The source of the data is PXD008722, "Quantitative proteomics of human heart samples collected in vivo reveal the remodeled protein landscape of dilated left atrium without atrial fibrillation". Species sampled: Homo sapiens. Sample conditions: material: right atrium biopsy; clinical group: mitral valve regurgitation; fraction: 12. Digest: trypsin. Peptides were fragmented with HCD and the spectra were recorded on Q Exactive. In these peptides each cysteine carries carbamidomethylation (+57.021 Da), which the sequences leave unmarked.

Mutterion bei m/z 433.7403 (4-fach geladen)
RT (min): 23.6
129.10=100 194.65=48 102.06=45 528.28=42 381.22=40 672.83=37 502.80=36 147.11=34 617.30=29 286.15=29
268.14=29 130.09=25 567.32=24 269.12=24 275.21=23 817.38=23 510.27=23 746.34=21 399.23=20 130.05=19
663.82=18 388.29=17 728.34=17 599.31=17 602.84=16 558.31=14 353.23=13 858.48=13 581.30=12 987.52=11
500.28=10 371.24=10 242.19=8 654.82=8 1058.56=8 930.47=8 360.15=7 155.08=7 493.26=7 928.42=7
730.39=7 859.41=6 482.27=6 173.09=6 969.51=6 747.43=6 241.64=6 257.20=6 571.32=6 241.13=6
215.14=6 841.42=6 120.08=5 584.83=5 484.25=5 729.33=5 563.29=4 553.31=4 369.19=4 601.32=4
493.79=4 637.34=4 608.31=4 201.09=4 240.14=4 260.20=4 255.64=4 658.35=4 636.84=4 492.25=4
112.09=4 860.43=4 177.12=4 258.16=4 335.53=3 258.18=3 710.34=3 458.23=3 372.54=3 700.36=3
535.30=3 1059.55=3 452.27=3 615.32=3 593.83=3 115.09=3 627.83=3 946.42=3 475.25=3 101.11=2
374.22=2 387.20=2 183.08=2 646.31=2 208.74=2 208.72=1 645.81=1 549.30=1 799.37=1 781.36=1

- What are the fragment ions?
  101.11: immonium K
102.06: a1
112.09: immonium R-NH3
120.08: immonium F
129.10: y1-H2O
130.09: y1-NH3
147.11: y1
173.09: internal EA-CO
183.08: internal EA-H2O
194.65: y3^2
201.09: internal EA
242.19: internal LK
255.64: b4-H2O^2
257.20: y2-H2O
258.16: a2
258.18: y2-NH3
268.14: b2-H2O
269.12: b2-NH3
275.21: y2
286.15: b2
335.53: y8^3
360.15: internal PFD
369.19: internal Q(deam)TR-H2O
371.24: a3
374.22: y6^2
381.22: b3-H2O
387.20: internal Q(deam)TR
388.29: y3
399.23: b3
452.27: y7^2
458.23: internal AQ(deam)TR
484.25: b8-H2O^2
493.26: b8^2
493.79: y8-H2O^2
500.28: a4
502.80: y8^2
510.27: b4-H2O
528.28: b4
558.31: y9-H2O^2
567.32: y9^2
571.32: a5
581.30: b5-H2O
593.83: y10-H2O^2
599.31: b5
602.84: y10^2
615.32: b10^2
658.35: y11-H2O^2
663.82: b11-H2O^2
672.83: b11^2
710.34: b6-H2O
747.43: y6

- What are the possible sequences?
  - ERLEAQ(deam)TRPFDLKK - almost certain

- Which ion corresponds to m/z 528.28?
  m/z 528.28 is assigned as b4, that is, the first 4 residues (ERLE), charge 1+.

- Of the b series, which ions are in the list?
  b2, b3, b4, b5, b8, b10 and b11.

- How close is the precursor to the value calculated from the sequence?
  By calculation the m/z is 433.7402, which means an error of +0.3 ppm.

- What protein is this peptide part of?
  Myosin-7 (MYH7, P12883), residues 22 to 35.